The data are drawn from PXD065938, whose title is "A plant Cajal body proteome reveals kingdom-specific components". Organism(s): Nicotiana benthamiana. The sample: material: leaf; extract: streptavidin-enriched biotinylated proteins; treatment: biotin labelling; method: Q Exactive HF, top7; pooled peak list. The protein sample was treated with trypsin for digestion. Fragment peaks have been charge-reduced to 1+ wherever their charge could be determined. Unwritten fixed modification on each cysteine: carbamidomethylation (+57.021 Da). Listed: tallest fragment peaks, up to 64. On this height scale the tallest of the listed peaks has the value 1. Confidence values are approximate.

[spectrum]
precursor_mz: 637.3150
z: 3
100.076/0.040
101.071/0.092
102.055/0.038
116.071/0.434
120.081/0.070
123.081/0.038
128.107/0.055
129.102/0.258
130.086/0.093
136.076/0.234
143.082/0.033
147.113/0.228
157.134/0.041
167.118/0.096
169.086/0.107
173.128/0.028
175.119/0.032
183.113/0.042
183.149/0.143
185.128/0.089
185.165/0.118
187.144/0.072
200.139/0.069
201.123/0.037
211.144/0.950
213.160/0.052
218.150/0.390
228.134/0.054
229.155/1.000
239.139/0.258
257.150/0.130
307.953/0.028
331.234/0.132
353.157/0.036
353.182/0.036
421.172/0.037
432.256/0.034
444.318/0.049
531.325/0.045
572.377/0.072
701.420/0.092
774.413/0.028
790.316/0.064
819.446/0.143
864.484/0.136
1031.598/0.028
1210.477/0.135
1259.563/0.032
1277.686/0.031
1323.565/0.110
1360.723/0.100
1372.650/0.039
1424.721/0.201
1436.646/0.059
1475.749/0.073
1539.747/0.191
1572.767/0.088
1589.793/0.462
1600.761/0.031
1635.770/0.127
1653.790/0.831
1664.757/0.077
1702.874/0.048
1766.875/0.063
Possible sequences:
1. (ac)-TLNDM(ox)RQEYEQLIAK: likely, 80%
Observed mass: 1908.923 Da
Assignments:
| m/z | ion |
|---|---|
| 101.071 | imm(Q) |
| 102.055 | imm(E) |
| 116.071 | a1+ |
| 129.102 | y1-H2O+ |
| 130.086 | y1-NH3+ |
| 136.076 | imm(Y) |
| 147.113 | y1+ |
| 157.134 | IA-CO internal |
| 185.128 | IA internal |
| 200.139 | y2-H2O+ |
| 201.123 | y2-NH3+ |
| 218.150 | y2+ |
| 228.134 | LN internal |
| 229.155 | a2+ |
| 239.139 | b2-H2O+ |
| 257.150 | b2+ |
| 331.234 | y3+ |
| 353.182 | b3-H2O+ |
| 421.172 | QEY internal |
| 444.318 | y4+ |
| 572.377 | y5+ |
| 701.420 | y6+ |
| 864.484 | y7+ |
| 1277.686 | y10+ |
| 1360.723 | y11-CH4SO+ |
| 1424.721 | y11+ |
| 1475.749 | y12-CH4SO+ |
| 1539.747 | y12+ |
| 1589.793 | y13-CH4SO+ |
| 1635.770 | y13-H2O+ |
| 1653.790 | y13+ |
| 1702.874 | y14-CH4SO+ |
| 1766.875 | y14+ |